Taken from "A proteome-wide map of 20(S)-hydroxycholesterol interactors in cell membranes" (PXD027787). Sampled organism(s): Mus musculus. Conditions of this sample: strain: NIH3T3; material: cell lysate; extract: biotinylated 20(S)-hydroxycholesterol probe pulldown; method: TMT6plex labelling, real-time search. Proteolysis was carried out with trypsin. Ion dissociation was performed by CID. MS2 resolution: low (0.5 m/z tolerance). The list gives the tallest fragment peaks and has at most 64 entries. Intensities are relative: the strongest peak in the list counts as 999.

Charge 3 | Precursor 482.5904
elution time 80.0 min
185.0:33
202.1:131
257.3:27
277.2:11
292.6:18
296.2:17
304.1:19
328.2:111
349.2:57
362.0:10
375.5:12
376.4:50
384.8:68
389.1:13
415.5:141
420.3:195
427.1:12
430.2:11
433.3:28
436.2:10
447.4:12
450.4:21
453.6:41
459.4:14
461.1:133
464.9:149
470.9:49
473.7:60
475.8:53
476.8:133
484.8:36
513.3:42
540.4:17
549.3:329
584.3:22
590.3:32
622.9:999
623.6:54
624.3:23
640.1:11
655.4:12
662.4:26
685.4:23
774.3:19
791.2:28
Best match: SNFEEALAAHK(tmt)
Estimated confidence: 0.99
Modifications: a TMT 6/10/11-plex tag on K11
Molecular formula: C61[13C]4H101N16[15N]O20
Monoisotopic mass: 1444.7513 Da
Mass error: -1.4 ppm
Explained intensity: 77%
Bonds covered: 8 of 10
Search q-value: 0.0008
Neutral mass: 1444.749 Da
Order not shown by the fragments: S1-N2, H10-K11
Annotation:
513.3 → y2
257.3 → y2²⁺
584.3 → y3
328.2 → y4²⁺
384.8 → y5²⁺
420.3 → y6²⁺
484.8 → y7²⁺
549.3 → y8²⁺
622.9 → y9²⁺
415.5 → y9³⁺
202.1 → b2
349.2 → b3
791.2 → b7
475.8 → y7-H2O²⁺
185.0 → b2-NH3
461.1 → b4-NH3
476.8 → p-H2O³⁺